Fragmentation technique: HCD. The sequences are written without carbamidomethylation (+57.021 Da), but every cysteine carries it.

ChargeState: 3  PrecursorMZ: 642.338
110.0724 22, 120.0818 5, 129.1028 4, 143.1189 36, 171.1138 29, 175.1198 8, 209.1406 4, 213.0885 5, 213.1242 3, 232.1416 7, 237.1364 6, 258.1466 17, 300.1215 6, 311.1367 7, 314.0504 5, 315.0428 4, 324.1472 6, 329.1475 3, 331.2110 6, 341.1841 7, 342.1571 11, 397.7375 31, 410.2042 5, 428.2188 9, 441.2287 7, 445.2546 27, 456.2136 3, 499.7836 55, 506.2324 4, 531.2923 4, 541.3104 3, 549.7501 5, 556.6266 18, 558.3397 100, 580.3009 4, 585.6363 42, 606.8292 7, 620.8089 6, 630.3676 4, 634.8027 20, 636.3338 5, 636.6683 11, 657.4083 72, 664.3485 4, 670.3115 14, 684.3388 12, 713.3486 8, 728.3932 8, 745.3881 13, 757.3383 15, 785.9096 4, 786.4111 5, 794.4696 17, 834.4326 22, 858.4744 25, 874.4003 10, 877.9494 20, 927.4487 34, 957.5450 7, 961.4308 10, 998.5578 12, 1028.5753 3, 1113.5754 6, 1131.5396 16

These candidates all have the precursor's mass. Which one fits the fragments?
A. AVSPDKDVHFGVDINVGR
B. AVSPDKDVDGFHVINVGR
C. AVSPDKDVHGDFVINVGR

B fits best.

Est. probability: 0.99
Fragment ions: {"Imm-H": 110.0724, "Imm-F": 120.0818, "a2": 143.1189, "b2": 171.1138, "y1": 175.1198, "HV-CO internal": 209.1406, "PD internal": 213.0885, "y2": 232.1416, "HV internal": 237.1364, "b3": 258.1466, "SPD internal": 300.1215, "y3": 331.2110, "PDK internal": 341.1841, "GFH internal": 342.1571, "y7++": 397.7375, "SPDK internal": 428.2188, "GFHV internal": 441.2287, "y4": 445.2546, "PDKD internal": 456.2136, "y9++": 499.7836, "y5-NH3": 541.3104, "y15+++": 556.6266, "y5": 558.3397, "y16+++": 585.6363, "y11++": 606.8292, "b12++": 634.8027, "parent-H2O+++": 636.3338, "parent-NH3+++": 636.6683, "y6": 657.4083, "y12++": 664.3485, "PDKDVD internal": 670.3115, "b13++": 684.3388, "b7": 713.3486, "y13++": 728.3932, "y14++": 785.9096, "y14++ isotope": 786.4111, "y7": 794.4696, "y15++": 834.4326, "y16++": 877.9494, "b9": 927.4487, "y9": 998.5578, "b11": 1131.5396}